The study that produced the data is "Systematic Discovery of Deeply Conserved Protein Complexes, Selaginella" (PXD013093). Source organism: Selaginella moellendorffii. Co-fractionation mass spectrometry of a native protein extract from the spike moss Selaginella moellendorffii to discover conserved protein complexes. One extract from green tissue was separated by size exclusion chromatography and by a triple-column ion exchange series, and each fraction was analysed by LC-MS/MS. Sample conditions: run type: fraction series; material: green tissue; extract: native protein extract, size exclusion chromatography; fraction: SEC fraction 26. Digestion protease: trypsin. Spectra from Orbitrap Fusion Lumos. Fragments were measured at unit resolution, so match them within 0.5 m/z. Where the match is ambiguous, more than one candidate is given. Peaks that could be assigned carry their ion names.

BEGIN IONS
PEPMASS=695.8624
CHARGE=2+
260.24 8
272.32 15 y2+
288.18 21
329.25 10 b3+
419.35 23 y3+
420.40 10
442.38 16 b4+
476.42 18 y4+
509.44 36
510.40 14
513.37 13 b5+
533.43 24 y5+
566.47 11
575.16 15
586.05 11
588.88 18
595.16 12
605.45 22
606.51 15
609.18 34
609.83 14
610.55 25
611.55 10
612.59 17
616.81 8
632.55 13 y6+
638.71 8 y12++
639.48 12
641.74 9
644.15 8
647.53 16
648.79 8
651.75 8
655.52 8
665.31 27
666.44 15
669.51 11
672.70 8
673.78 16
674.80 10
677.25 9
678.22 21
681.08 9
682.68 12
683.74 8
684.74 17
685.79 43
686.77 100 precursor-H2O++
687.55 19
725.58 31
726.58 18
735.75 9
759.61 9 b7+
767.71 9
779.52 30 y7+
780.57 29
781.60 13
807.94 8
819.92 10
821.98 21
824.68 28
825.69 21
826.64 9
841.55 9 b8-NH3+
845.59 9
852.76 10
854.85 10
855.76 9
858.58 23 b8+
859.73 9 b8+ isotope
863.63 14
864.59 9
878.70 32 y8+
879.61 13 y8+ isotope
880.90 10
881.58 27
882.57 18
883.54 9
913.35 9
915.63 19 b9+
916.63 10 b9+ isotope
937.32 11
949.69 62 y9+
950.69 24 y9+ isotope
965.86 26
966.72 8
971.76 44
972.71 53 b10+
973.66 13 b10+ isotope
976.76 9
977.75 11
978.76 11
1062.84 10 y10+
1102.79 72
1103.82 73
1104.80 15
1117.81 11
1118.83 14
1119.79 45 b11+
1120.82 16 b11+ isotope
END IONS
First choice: DVNIAVM(+15.99)VGGFPR [firm, 99%]
Modifications: oxidation on M7
Elemental formula: C61H99N17O18S
Monoisotopic mass: 1389.7075 Da
Mass error: +2.0 ppm
Matched intensity: 33%
Bond coverage: 10 of 12
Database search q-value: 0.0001
Observed mass: 1389.710 Da